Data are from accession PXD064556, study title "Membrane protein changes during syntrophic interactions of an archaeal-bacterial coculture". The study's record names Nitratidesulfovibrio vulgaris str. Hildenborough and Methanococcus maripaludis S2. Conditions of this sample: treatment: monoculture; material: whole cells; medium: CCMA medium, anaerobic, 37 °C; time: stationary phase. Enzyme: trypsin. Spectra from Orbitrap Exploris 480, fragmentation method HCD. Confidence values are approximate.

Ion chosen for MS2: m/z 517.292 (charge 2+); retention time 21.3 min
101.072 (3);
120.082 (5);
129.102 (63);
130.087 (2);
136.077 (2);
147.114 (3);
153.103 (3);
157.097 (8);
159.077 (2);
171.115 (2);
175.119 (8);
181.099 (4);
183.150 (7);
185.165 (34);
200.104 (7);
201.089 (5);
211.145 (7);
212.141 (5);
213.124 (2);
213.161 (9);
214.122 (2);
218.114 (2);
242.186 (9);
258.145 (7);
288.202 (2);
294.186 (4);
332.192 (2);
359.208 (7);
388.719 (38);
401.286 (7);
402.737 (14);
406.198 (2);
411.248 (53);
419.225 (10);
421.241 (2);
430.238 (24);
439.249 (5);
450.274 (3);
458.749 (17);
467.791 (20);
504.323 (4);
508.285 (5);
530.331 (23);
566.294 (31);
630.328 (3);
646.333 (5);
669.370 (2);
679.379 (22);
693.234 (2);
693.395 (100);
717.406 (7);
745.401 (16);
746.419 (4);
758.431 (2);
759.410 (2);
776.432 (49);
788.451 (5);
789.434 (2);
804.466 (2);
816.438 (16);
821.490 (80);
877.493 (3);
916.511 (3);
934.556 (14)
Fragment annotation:
- imm(F), 120.082
- a2, 129.102
- y1-NH3, 130.087
- y1, 147.114
- b2, 157.097
- b3, 258.145
- y3, 332.192
- y7++, 388.719
- y4, 419.225
- y8-H2O++, 430.238
- y8++, 439.249
- b5-H2O, 450.274
- y9-H2O++, 458.749
- parent-H2O++, 508.285
- y5, 566.294
- int PLFSNA, 630.328
- y6, 679.379
- y7-NH3, 759.410
- y7, 776.432
Best candidate: VGTPLFSNAK [99%]
Modified residues: none
Formula: C47H76N12O14
Intensity explained: 37%
Bond coverage: 7 of 9
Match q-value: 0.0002
From protein: Formate-dependent phosphoribosylglycinamide formyltransferase (purT, Q6M0Z5)
Protein positions: 2-11
Precursor neutral mass: 1032.569 Da
Residues whose order the peaks leave open: V1-G2, N8-A9